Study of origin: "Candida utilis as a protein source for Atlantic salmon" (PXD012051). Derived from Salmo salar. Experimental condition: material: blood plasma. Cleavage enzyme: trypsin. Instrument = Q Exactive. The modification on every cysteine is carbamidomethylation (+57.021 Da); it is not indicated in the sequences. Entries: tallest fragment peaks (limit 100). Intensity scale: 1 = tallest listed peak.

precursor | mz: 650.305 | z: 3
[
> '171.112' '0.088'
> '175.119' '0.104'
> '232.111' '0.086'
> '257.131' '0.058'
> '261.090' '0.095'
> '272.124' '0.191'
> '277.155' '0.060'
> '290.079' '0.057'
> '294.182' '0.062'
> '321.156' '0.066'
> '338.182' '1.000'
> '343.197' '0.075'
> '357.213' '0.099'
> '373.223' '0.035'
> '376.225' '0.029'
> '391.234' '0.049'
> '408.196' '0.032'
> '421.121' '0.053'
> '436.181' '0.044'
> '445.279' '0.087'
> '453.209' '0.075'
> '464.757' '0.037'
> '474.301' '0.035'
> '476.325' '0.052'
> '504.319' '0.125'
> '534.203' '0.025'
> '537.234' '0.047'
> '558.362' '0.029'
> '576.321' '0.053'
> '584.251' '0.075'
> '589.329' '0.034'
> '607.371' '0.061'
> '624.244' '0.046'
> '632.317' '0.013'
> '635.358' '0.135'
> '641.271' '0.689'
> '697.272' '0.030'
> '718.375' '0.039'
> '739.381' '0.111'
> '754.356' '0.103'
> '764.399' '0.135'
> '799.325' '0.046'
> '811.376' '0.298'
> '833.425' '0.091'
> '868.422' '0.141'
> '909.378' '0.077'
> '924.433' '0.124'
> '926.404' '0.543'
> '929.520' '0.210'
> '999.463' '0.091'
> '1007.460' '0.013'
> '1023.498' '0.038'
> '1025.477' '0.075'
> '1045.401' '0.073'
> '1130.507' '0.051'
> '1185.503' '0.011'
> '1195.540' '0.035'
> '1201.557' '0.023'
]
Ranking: {"KVYLMECVN[Deamidated]GIGMDYR": "very strong"}
Calculated mass: 1947.8893 Da
Share of listed intensity explained: 74%
Bond coverage: 13 of 15
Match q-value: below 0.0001
Taxon: Salmo salar
Observed mass: 1947.893 Da
What each peak is: y2 = 338.182, y5 = 641.271, y8 = 926.404, y7 = 811.376, internal-VN[Deamidated]G = 272.124, b6 = 764.399, b5 = 635.358, b4 = 504.319, b7 = 924.433, y1 = 175.119, y6 = 754.356, internal-ME = 261.090, internal-GI = 171.112, y8-NH3 = 909.378, y9 = 1025.477, y3 = 453.209, y4 = 584.251, y2-NH3 = 321.156, internal-YL = 277.155, internal-EC = 290.079, internal-MEC = 421.121, a4 = 476.325, b3 = 391.234, internal-YLME = 537.234, y5-NH3 = 624.244, y3-NH3 = 436.181, b8 = 1023.498, b3-H2O = 373.223, b10 = 1195.540, internal-YLM = 408.196, internal-VYL = 376.225, internal-LMEC = 534.203, y9-H2O = 1007.460, y10 = 1185.503